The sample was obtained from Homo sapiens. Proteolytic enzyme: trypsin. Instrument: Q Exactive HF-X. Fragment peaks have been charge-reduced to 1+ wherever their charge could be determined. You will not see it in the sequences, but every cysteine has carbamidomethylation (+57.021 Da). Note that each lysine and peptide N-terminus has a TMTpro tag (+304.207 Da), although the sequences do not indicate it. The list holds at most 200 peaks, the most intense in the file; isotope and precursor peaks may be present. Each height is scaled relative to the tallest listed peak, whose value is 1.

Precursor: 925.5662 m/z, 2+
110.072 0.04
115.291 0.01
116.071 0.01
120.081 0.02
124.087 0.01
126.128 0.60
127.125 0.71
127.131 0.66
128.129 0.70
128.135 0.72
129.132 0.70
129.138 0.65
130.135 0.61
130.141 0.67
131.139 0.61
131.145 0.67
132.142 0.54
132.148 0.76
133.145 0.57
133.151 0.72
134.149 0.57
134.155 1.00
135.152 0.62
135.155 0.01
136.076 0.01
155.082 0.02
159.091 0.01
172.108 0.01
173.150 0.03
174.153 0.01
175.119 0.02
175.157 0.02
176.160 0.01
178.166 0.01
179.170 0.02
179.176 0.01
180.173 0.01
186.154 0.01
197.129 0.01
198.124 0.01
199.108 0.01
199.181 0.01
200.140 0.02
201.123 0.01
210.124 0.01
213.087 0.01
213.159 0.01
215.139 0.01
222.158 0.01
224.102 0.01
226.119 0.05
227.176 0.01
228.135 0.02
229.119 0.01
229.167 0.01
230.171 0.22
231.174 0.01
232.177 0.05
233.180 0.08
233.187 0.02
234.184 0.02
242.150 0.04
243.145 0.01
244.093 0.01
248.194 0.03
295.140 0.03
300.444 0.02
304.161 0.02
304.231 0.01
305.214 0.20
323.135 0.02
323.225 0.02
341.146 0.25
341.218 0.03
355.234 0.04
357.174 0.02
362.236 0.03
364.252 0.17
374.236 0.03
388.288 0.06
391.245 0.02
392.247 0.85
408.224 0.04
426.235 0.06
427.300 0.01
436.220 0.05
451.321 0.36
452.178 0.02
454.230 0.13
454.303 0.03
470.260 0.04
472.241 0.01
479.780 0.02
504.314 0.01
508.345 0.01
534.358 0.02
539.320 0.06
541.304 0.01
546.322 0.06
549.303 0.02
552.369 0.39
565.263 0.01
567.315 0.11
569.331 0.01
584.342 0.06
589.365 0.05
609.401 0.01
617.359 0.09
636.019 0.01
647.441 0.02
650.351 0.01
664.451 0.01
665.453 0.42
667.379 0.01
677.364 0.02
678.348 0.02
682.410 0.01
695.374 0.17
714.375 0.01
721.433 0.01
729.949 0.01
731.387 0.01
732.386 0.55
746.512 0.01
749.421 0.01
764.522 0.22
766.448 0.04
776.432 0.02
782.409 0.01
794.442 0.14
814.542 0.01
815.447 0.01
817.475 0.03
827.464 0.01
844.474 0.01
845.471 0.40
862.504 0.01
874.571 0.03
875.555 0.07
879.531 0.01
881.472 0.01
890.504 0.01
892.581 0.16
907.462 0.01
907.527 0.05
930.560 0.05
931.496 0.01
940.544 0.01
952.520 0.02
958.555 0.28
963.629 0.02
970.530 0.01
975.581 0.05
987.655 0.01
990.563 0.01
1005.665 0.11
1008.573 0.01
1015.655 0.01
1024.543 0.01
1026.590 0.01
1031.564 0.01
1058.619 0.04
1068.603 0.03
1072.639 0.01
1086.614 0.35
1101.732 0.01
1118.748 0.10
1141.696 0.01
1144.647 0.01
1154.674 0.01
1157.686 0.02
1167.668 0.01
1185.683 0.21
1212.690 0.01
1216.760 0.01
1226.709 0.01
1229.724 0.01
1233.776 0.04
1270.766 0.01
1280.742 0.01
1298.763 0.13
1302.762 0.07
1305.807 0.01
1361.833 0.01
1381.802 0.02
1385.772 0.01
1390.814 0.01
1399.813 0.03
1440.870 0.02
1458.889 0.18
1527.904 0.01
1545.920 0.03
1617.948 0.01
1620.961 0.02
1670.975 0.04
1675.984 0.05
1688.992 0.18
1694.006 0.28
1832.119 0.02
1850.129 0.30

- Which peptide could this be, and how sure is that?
  SPGADLLQVLTK - 99%

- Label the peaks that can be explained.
  126.13 tag reporter, 127.13 tag reporter, 127.13 tag reporter, 128.13 tag reporter, 128.14 tag reporter, 129.13 tag reporter, 129.14 tag reporter, 130.14 tag reporter, 130.14 tag reporter, 131.14 tag reporter, 131.15 tag reporter, 132.14 tag reporter, 132.15 tag reporter, 133.15 tag reporter, 133.15 tag reporter, 134.15 tag reporter, 134.16 tag reporter, 135.15 tag reporter, 135.16 tag reporter, 155.08 int(PG), 197.13 int(LT-H2O), 199.18 int(LL-CO), 200.14 int(QV-CO), 201.12 int(DL-CO), 213.16 int(VL), 215.14 int(LT), 226.12 int(PGA), 227.18 int(LL), 228.14 int(QV), 229.12 int(DL), 242.15 int(LQ), 244.09 int(GAD), 305.21 tag ion, 341.15 int(PGAD), 341.22 int(LQV), 355.23 int(LLQ), 364.25 a1, 392.25 b1, 451.32 y1, 454.23 int(PGADL), 454.30 int(LLQV), 470.26 int(DLLQ), 534.36 y2-H2O, 546.32 b3, 552.37 y2, 567.32 int(PGADLL), 589.37 a4, 617.36 b4, 647.44 y3-H2O, 665.45 y3, 714.38 b5-H2O, 721.43 y11-NH3(2+), 729.95 y11(2+), 732.39 b5, 746.51 y4-H2O, 764.52 y4, 817.48 a6, 827.46 b6-H2O, 845.47 b6, 874.57 y5-H2O, 875.56 y5-NH3, 892.58 y5, 930.56 a7, 940.54 b7-H2O, 958.56 b7, 987.66 y6-H2O, 1005.67 y6, 1058.62 a8, 1068.60 b8-H2O, 1086.61 b8, 1101.73 y7-NH3, 1118.75 y7, 1157.69 a9, 1167.67 b9-H2O, 1185.68 b9, 1216.76 y8-NH3, 1233.78 y8, 1270.77 a10, 1298.76 b10, 1361.83 y10, 1381.80 b11-H2O, 1399.81 b11, 1440.87 y11-H2O, 1458.89 y11, 1850.13 precursor